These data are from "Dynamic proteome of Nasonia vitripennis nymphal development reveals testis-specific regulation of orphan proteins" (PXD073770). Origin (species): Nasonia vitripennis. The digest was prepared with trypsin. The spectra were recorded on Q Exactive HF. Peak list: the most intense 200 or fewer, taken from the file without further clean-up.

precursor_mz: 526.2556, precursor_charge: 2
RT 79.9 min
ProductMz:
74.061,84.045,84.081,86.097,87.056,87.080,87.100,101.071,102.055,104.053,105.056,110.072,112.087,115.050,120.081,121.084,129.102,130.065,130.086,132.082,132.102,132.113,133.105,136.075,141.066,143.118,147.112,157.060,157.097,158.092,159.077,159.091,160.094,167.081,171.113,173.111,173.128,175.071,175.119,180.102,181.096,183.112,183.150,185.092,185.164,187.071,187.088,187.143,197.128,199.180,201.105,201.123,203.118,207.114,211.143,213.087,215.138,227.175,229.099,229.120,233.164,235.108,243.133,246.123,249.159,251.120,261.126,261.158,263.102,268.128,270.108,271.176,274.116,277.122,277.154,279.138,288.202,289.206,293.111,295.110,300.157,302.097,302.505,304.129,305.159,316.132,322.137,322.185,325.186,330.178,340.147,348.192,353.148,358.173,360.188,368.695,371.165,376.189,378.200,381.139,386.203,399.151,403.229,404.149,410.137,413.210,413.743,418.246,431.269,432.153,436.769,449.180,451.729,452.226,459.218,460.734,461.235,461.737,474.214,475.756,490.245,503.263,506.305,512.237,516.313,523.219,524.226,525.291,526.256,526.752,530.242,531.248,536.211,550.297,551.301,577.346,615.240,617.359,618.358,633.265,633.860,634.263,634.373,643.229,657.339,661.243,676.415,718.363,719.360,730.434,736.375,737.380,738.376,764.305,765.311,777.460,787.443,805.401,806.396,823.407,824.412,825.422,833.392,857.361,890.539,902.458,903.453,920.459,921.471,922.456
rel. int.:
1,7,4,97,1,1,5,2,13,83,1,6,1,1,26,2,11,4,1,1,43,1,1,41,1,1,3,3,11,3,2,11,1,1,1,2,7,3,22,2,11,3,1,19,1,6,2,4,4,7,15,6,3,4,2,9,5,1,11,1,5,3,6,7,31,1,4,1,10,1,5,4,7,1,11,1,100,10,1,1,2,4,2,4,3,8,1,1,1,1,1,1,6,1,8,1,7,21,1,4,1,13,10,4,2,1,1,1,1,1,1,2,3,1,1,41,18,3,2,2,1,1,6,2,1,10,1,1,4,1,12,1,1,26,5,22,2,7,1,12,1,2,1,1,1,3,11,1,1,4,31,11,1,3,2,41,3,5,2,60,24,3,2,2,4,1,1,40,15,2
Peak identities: 86.097 (L/I immonium), 87.100 (L/I immonium 13C), 104.053 (M immonium), 105.056 (M immonium 13C), 112.087 (R-17 immonium), 120.081 (F immonium), 121.084 (F immonium 13C), 157.097 (internal-PS-28), 158.092 (y1-17), 159.091 (W immonium), 160.094 (W immonium 13C), 167.081 (internal-PS-18), 175.119 (y1), 185.092 (internal-PS), 201.105 (a2), 201.123 (internal-DL-28), 229.099 (b2), 229.120 (internal-DL), 235.108 (internal-FD-28), 246.123 (internal-SW-28), 263.102 (internal-FD), 271.176 (y2-17), 274.116 (internal-SW), 288.202 (y2), 289.206 (y2 13C), 316.132 (b3), 368.695 (y5^2+), 386.203 (y3-17), 403.229 (y3), 449.180 (internal-WFD), 451.729 (y7-18^2+), 452.226 (y7-18^2+ 13C), 460.734 (y7^2+), 461.235 (y7^2+ 13C), 461.737 (y7^2+ 13C2), 526.256 (precursor^2+), 536.211 (internal-SWFD), 550.297 (y4), 551.301 (y4 13C), 633.265 (internal-PSWFD), 634.263 (internal-PSWFD 13C), 718.363 (y5-18), 736.375 (y5), 737.380 (y5 13C), 764.305 (b6), 765.311 (b6 13C), 805.401 (y6-18), 823.407 (y6), 824.412 (y6 13C), 825.422 (y6 13C2), 920.459 (y7)
Match: MPSWFDLR (0.99)
Mods: none
Monoisotopic mass: 1050.4957 Da
Error: +0.9 ppm
Bonds covered: 7 of 7
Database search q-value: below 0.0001
Source protein: palmitoyl-protein hydrolase (A0A7M7G4V1)
Protein positions: 75-82
Protein's organism: Nasonia vitripennis
Neutral mass: 1050.497 Da
Residues the ladder does not order: none